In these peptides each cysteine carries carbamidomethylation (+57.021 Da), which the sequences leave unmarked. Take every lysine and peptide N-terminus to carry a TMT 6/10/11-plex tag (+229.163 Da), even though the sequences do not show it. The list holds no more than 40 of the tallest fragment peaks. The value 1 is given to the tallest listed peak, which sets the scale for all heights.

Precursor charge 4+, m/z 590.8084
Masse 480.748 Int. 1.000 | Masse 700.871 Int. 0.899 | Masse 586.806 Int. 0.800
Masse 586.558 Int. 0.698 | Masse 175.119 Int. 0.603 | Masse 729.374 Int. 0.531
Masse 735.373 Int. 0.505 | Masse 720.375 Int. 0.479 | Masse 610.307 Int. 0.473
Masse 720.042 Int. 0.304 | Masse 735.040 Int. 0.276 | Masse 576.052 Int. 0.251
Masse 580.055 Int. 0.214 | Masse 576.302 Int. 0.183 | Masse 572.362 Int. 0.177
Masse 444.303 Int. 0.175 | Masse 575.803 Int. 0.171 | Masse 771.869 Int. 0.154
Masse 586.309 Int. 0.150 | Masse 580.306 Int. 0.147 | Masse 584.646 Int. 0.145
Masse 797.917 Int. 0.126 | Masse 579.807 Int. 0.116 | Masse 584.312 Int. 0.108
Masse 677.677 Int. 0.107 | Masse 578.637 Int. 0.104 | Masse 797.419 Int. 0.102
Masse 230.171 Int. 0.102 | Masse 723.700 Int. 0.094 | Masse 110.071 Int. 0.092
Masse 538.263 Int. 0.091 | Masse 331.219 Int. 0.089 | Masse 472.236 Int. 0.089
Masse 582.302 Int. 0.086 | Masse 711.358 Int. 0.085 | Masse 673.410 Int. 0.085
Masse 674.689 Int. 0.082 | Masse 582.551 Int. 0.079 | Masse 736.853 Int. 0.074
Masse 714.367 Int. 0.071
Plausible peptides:
* TIQTQAQREDGHRPNSHR - high
Elemental formula: C93[13C]4H159N36[15N]O32 | Mass error: -0.5 ppm | Matched intensity: 65% | Bond coverage: 9 of 17 | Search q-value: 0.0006 | Source protein: RNA polymerase II-associated factor 1 homolog (PAF1, Q8N7H5) | Position in protein: 4-21 | Species: Homo sapiens | Order taken from the database: Q5-E9, G11-H12, P14-H17
Explained peaks:
y1+	175.119
y5+	610.307
y8++	480.748
y9++	538.263
b1+	331.219
b2+	444.303
b3+	572.362
b4+	673.410
b10++	700.871
b12++	797.917
b13+++	584.312
y8-NH3++	472.236
y13-NH3++	771.869
b11-H2O++	720.375
parent-H2O++++	586.309
parent-NH3++++	586.558
imm. H	110.071
intact tag	230.171
b13+++ isotope	584.646
parent-NH3++++ isotope	586.806

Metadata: The sample was taken from Homo sapiens. Peptides were generated by digestion with trypsin. The fragmentation method was HCD, and the measurements were made on Orbitrap Fusion Lumos.